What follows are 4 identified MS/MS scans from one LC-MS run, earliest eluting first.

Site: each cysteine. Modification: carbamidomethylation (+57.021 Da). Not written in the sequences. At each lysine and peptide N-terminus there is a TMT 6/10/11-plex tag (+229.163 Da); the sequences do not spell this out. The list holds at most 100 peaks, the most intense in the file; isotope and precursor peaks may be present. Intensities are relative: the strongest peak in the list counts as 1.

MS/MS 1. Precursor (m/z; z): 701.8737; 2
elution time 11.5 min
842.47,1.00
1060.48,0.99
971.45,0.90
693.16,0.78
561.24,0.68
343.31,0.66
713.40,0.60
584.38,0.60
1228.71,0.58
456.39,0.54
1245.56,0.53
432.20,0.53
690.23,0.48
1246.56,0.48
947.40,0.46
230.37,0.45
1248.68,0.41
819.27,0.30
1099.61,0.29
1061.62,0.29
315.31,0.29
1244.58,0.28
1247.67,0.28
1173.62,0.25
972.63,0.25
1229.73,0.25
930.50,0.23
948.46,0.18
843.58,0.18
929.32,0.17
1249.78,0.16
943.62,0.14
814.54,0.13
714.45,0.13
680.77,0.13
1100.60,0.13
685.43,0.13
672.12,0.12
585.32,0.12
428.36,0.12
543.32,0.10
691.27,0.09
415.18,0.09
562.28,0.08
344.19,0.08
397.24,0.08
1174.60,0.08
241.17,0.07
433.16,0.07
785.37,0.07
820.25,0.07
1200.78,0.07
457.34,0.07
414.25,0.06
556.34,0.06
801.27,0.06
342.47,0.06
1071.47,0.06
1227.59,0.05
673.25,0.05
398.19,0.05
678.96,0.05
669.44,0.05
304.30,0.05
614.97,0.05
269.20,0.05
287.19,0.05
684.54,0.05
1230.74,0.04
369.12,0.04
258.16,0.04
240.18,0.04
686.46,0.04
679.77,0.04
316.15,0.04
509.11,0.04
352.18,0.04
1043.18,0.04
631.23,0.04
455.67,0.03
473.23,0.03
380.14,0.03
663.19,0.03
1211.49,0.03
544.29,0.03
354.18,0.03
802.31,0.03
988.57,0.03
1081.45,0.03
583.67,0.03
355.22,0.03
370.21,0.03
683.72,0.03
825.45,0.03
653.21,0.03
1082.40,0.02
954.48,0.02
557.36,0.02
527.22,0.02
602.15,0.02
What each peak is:
287.19 y2-NH3
315.31 a1
343.31 b1
414.25 y3-H2O
415.18 y3-NH3
428.36 a2
432.20 y3
433.16 y3 iso1
456.39 b2
457.34 b2 iso1
543.32 y4-H2O
556.34 a3
561.24 y4
562.28 y4 iso1
584.38 b3
585.32 b3 iso1
685.43 a4
690.23 y5
691.27 y5 iso1
693.16 precursor-H2O++
713.40 b4
714.45 b4 iso1
801.27 y6-H2O
819.27 y6
820.25 y6 iso1
825.45 b5-NH3
842.47 b5
843.58 b5 iso1
929.32 y7-H2O
947.40 y7
948.46 y7 iso1
954.48 b6-NH3
971.45 b6
972.63 b6 iso1
1060.48 y8
1061.62 y8 iso1
1099.61 b7
1100.60 b7 iso1
1211.49 b8-NH3
1228.71 b8
1229.73 b8 iso1
Sequence: LLQEEEQER
Est. probability: 99%
Mods: only the fixed ones | Calculated mass: 1401.7303 Da | Protein match: Insulin receptor substrate 4 (IRS4, O14654) | Protein positions: 1074-1082

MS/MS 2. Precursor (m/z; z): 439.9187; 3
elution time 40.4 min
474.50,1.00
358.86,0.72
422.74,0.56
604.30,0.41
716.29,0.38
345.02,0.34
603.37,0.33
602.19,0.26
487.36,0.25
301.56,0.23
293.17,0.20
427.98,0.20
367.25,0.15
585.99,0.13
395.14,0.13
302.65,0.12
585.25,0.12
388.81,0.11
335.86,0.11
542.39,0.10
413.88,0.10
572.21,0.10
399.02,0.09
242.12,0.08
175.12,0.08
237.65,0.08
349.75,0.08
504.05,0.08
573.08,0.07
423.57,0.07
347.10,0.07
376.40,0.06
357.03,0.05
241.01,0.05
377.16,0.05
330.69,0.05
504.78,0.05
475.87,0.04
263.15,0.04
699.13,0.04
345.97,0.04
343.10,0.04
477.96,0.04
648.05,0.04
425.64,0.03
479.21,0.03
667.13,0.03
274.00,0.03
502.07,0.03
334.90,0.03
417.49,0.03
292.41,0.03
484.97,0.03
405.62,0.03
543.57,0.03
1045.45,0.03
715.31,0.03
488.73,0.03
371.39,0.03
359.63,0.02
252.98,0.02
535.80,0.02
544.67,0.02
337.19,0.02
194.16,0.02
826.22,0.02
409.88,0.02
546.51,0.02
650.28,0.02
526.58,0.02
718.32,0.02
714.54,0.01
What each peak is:
175.12 y1
301.56 y5++
345.02 y3
358.86 b4++
413.88 b5-H2O++ or y7-H2O++
422.74 y7++ or b5++
474.50 y4 or b2
487.36 b6++
572.21 b8++
585.25 b3-H2O or y5-NH3
602.19 y5
603.37 b3
715.31 y6
716.29 b4
Sequence: LMELQEAVR
Est. probability: 99%
Mods: only the fixed ones | Calculated mass: 1316.7325 Da

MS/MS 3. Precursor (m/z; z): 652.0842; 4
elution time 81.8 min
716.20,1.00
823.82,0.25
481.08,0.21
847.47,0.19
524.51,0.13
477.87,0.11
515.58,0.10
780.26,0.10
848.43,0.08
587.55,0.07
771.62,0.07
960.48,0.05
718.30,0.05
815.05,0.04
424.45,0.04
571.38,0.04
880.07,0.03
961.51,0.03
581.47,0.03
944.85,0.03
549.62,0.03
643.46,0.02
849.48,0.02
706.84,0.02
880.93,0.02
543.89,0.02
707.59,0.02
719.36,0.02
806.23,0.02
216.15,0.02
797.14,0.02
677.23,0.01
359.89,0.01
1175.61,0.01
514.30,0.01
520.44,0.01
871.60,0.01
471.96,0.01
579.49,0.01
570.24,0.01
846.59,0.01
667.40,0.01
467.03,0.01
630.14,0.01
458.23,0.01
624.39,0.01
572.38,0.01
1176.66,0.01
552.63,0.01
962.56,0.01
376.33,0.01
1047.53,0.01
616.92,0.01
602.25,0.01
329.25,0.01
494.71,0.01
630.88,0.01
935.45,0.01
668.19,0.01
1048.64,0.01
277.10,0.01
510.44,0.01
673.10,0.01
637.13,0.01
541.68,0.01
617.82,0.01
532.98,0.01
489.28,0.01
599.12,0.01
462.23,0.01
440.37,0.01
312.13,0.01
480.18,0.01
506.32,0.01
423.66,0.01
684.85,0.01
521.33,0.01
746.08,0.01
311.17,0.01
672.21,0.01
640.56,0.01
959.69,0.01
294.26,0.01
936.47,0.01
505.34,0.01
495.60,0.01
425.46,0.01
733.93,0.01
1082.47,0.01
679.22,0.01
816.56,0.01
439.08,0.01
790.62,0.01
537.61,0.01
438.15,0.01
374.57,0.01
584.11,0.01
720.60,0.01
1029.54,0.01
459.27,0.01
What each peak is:
477.87 y12+++
481.08 b6++
524.51 b7++
571.38 b3
572.38 b3 iso1
706.84 y12-H2O++
716.20 y12++
718.30 b4
719.36 b4 iso1
780.26 y13++
823.82 y14++
847.47 b5
848.43 b5 iso1
880.07 y15++
944.85 y16++
960.48 b6
961.51 b6 iso1
Sequence: LDLFEISQPTEDLEFHGVMR
Est. probability: 90%
Mods: only the fixed ones | Calculated mass: 2604.3097 Da | Protein match: Afadin (AFDN, P55196) | Protein positions: 25-44

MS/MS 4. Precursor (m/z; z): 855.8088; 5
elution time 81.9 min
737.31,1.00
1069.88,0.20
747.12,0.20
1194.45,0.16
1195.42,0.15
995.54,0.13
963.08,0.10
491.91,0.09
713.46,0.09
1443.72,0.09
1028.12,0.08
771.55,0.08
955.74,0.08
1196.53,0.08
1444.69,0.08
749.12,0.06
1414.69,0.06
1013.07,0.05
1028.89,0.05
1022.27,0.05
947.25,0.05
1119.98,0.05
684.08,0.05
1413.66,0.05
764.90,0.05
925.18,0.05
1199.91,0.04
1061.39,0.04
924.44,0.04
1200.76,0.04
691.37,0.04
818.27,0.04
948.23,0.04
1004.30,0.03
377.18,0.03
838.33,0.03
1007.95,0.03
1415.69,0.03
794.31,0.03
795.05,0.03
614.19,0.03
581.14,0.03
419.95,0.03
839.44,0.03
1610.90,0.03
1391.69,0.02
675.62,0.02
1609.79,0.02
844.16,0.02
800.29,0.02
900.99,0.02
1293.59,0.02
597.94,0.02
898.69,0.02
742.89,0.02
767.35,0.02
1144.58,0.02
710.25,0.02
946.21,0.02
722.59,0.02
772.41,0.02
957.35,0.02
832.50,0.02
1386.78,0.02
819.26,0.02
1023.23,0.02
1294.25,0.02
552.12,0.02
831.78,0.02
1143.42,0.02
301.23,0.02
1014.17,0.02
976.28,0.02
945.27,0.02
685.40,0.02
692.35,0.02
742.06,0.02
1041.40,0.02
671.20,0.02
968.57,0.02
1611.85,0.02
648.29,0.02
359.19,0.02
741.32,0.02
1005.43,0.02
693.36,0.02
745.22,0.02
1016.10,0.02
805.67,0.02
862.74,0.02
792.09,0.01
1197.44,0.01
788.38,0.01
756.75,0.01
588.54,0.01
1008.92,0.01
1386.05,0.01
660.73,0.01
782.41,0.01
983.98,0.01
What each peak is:
377.18 y4
581.14 y6
691.37 b5
692.35 b5 iso1
710.25 y7
737.31 b9++
898.69 b12++
1194.45 y11
1195.42 y11 iso1
1199.91 b17++
1293.59 y12
1443.72 b21++
Sequence: APPPVFYNKPPEIDITCWDADPVPEEEEGFEGGD
Est. probability: 90%
Mods: only the fixed ones | Calculated mass: 4274.0084 Da | Protein match: Drebrin (DBN1, Q16643) | Protein positions: 616-649

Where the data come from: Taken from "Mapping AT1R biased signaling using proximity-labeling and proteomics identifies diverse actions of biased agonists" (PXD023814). Sample from Homo sapiens. Conditions of this sample: material: cells (streptavidin-enriched proximity-labeled proteins); genotype: doxycycline-inducible AT1R-APEX overexpression; extract: biotin-streptavidin enrichment; method: TMT multiplexed labeling, Orbitrap. Peptides were produced with trypsin as the protease. The experiment used CID for fragmentation. Fragment tolerance: 0.5 m/z.